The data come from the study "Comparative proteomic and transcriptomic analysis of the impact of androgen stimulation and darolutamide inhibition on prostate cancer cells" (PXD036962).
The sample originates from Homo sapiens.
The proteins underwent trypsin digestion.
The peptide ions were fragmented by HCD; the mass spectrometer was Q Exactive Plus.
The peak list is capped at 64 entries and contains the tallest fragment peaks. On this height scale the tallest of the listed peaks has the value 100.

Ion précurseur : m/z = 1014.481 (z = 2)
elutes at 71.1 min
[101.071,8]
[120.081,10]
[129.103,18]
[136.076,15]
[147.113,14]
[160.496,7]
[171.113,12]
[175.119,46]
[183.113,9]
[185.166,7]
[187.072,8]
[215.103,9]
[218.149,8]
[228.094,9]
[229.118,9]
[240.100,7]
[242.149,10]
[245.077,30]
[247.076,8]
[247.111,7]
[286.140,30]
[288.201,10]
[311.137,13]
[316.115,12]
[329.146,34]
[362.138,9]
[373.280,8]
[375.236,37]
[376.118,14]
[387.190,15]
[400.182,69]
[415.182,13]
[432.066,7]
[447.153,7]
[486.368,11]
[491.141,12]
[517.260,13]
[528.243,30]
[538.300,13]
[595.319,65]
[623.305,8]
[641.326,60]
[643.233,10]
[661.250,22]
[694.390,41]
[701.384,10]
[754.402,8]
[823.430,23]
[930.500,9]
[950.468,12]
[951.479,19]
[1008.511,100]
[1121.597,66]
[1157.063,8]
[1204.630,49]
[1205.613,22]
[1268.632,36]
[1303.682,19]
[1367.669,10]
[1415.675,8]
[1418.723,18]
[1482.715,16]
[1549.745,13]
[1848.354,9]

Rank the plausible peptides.
VADEMDVM(+15.99)LGQEVGYSIR (confidence 99%)

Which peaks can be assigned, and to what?
101.071,Q immonium
136.076,Y immonium
171.113,b2+
175.119,y1+
187.072,int AD
215.103,int DV
229.118,int EV
245.077,int DE
247.076,int MD
247.111,int VM(+15.99)
286.140,b3+
288.201,y2+
316.115,int ADE
362.138,int DVM(+15.99)
375.236,y3+
376.118,int DEM
387.190,a4+
415.182,b4+
447.153,int ADEM
491.141,int DEMD
538.300,y4+
595.319,y5+
643.233,b6-H2O+
661.250,b6+
694.390,y6+
823.430,y7+
951.479,y8+
1008.511,y9+
1121.597,y10+
1204.630,y11-CH4SO+
1268.632,y11+
1418.723,y13-CH4SO+
1482.715,y13+

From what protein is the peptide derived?
ATP-dependent RNA helicase DHX15 (DHX15, O43143), residues 205 to 222.

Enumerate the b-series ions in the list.
b2, b3, b4 and b6.

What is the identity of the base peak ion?
The ion observed at m/z 1008.511 is y9+. It represents the last 9 residues (GQEVGYSIR), charge 1+.

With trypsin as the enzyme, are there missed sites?
No.